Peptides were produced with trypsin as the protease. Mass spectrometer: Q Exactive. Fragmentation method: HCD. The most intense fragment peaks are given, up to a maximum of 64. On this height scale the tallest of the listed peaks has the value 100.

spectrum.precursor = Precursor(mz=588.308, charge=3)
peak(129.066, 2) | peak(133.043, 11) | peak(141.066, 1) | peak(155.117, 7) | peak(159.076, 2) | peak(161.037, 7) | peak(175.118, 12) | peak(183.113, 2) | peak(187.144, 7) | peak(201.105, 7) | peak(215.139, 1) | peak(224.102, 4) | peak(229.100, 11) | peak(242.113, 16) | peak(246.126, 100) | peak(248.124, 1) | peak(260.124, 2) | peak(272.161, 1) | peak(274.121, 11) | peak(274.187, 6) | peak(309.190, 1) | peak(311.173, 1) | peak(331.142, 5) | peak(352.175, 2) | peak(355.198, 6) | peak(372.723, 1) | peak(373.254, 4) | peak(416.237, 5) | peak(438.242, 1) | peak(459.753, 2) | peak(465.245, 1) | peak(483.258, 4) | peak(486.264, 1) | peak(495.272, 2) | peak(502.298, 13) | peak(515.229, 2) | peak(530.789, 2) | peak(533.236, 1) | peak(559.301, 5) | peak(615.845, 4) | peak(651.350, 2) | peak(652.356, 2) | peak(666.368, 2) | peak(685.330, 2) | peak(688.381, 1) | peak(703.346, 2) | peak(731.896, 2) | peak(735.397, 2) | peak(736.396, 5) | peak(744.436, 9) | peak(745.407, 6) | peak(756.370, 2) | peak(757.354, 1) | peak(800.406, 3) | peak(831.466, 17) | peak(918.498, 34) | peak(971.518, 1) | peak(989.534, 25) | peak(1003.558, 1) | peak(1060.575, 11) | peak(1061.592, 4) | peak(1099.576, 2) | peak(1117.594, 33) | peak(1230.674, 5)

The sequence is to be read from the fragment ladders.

Precursor: m/z 588.308; charge: 3+; neutral mass: 1761.902 Da.

With water plus a proton (19.018) as the starting point, the y ladder from the C-terminus reads:
y1 175.118: +156.100 = R
y2 274.187: +99.069 = V
y3 373.254: +99.067 = V
y4 502.298: +129.044 = E
y 744.436: +242.138 = a gap, perhaps E + L/I, or K + N
y 831.466: +87.030 = S
y 918.498: +87.032 = S
y 989.534: +71.036 = A
y 1060.575: +71.041 = A
y 1117.594: +57.019 = G
y 1230.674: +113.080 = L/I
From the last y ion to the whole peptide (MH+): 532.24 = an unassigned stretch

Series: b; read from: N-terminus; start: a proton (1.007):
b2 274.121: +273.114 = a gap, perhaps C(+57.02) + L/I, or S + W
b3 331.142: +57.021 = G
b5 533.236: +202.094 = a gap, perhaps A + M, or T + T
b7 703.346: +170.110 = a gap, perhaps A + V, or G + L/I

What the steps support is [273.114]G[202.094]LGAASS[242.138]EVVR; they leave the rest open. L = Leu or Ile.

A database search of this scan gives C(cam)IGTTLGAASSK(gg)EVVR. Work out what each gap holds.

273.114 Da is C(cam)I, whose residues add up to 273.115.
202.094 Da is TT, whose residues add up to 202.095.
242.138 Da is K(gg), whose residues add up to 242.138.
Its calculated mass is 1761.904 Da, and the precursor gives 1761.902.

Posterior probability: 0.99
Interpreted peaks:
| m/z | ion |
|---|---|
| 175.118 | y1+ |
| 274.187 | y2+ |
| 373.254 | y3+ |
| 502.298 | y4+ |
| 744.436 | y5+ |
| 372.723 | y5++ |
| 831.466 | y6+ |
| 416.237 | y6++ |
| 918.498 | y7+ |
| 459.753 | y7++ |
| 989.534 | y8+ |
| 495.272 | y8++ |
| 1060.575 | y9+ |
| 530.789 | y9++ |
| 1117.594 | y10+ |
| 559.301 | y10++ |
| 1230.674 | y11+ |
| 615.845 | y11++ |
| 666.368 | y12++ |
| 745.407 | y14++ |
| 274.121 | b2+ |
| 331.142 | b3+ |
| 533.236 | b5+ |
| 703.346 | b7+ |
| 971.518 | y8-H2O+ |
| 486.264 | y8-H2O++ |
| 1099.576 | y10-H2O+ |
| 736.396 | y14-H2O++ |
| 515.229 | b5-H2O+ |
| 685.330 | b7-H2O+ |
| 756.370 | b8-H2O+ |
| 133.043 | a1+ |
| 246.126 | a2+ |
| 129.066 | internal-GA |
| 141.066 | internal-GT-H2O |
| 159.076 | internal-GT |
| 187.144 | internal-TL-CO |
| 215.139 | internal-TL |
| 242.113 | internal-GTT-H2O |
| 260.124 | internal-GTT |
| 272.161 | internal-IGT |